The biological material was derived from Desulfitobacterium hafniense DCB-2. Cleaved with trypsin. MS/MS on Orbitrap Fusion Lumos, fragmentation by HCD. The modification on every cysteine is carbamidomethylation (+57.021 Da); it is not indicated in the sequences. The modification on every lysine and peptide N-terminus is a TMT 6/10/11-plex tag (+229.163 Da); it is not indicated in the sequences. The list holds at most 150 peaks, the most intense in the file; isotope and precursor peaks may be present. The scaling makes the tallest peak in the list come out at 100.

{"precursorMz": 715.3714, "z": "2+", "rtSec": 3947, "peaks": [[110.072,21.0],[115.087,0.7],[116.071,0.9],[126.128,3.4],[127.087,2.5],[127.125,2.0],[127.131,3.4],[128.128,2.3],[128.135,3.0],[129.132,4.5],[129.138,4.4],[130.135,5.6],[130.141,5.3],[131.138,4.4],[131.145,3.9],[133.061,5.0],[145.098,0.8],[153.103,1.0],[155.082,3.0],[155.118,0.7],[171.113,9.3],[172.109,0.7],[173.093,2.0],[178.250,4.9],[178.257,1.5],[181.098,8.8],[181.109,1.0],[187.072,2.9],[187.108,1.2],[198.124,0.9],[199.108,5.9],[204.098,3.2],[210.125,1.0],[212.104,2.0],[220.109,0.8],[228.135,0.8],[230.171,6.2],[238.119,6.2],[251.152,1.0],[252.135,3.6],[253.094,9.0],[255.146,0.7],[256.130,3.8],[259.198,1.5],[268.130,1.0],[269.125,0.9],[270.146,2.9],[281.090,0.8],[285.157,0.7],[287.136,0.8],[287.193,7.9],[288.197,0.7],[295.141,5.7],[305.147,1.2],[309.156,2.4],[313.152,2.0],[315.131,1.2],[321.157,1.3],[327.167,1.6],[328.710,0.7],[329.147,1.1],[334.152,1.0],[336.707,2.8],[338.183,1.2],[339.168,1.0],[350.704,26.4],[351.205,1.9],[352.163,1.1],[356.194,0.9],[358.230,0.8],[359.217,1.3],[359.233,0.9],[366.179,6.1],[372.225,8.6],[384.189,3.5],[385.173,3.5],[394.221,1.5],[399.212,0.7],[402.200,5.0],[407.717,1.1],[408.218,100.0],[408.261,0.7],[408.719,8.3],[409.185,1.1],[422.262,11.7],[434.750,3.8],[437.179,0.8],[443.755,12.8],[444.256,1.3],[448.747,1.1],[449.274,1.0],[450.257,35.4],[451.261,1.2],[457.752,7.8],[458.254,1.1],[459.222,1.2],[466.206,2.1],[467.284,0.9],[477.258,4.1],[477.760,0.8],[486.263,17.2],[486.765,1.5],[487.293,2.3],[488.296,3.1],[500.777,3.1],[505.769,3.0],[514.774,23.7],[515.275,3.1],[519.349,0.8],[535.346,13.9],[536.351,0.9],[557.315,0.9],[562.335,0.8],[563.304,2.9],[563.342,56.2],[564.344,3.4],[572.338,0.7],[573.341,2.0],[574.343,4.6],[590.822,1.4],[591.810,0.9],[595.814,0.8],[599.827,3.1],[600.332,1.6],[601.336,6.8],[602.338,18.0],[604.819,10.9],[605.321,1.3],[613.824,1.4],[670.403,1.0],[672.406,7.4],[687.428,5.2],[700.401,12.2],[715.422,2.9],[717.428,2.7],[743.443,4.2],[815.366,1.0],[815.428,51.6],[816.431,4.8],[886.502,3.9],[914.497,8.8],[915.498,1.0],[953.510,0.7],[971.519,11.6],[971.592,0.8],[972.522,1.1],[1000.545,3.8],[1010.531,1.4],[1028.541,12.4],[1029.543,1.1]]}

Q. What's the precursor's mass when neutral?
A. The expression (m/z − 1.00728) × 2 evaluates to 1428.728 Da.

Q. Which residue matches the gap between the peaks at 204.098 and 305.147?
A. Gap of 101.049 observed, consistent with residue mass 101.048 for threonine (T).

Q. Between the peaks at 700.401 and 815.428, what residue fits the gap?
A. The interval measures 115.027 and matches aspartate (D), residue mass 115.027.

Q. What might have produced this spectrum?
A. GYIHDVGGPTAN
Match confidence: 0.99
Competing matches: none

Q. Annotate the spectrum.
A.
mz,ion
110.072,immonium H
126.128,tag reporter
127.087,internal GP-CO
127.125,tag reporter
127.131,tag reporter
128.128,tag reporter
128.135,tag reporter
129.132,tag reporter
129.138,tag reporter
130.135,tag reporter
130.141,tag reporter
131.138,tag reporter
131.145,tag reporter
133.061,y1
145.098,internal TA-CO
155.082,internal GP
171.113,internal PT-CO
173.093,internal TA
181.098,internal PT-H2O
187.072,y2-NH3
199.108,internal PT
204.098,y2
212.104,internal GGP
230.171,cleaved tag
238.119,internal GPT-H2O
251.152,internal IH
252.135,internal PTA-H2O
253.094,internal HD
256.130,internal GPT
259.198,a1
270.146,internal PTA
287.136,y3-H2O
287.193,b1
288.197,b1 isotope
305.147,y3
313.152,internal GGPT
327.167,internal GPTA
329.147,internal DVGG
352.163,internal HDV
366.179,internal IHD
384.189,y4-H2O
385.173,y4-NH3
402.200,y4
409.185,internal HDVG
422.262,a2
448.747,b6-H2O++
450.257,b2
451.261,b2 isotope
457.752,b6++
458.254,b6++ isotope
459.222,y5
477.258,b7-H2O++
477.760,b7-H2O++ isotope
486.263,b7++
486.765,b7++ isotope
505.769,b8-H2O++
514.774,b8++
515.275,b8++ isotope
535.346,a3
536.351,a3 isotope
563.304,b9++
563.342,b3
564.344,b3 isotope
604.819,b10-H2O++
605.321,b10-H2O++ isotope
613.824,b10++
672.406,a4
700.401,b4
815.428,b5
816.431,b5 isotope
886.502,a6
914.497,b6
915.498,b6 isotope
953.510,b7-H2O
971.519,b7
972.522,b7 isotope
1000.545,a8
1010.531,b8-H2O
1028.541,b8
1029.543,b8 isotope

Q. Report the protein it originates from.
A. Radical SAM domain protein (Dhaf_3126, B8G088), residues 351 to 362.

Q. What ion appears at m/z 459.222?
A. The peak at m/z 459.222 is the ion y5, which here means the last 5 residues (GPTAN), charge 1+.

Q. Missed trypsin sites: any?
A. None were missed.

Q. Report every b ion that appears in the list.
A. b1, b2, b3, b4, b5, b6, b7, b8, b9 and b10.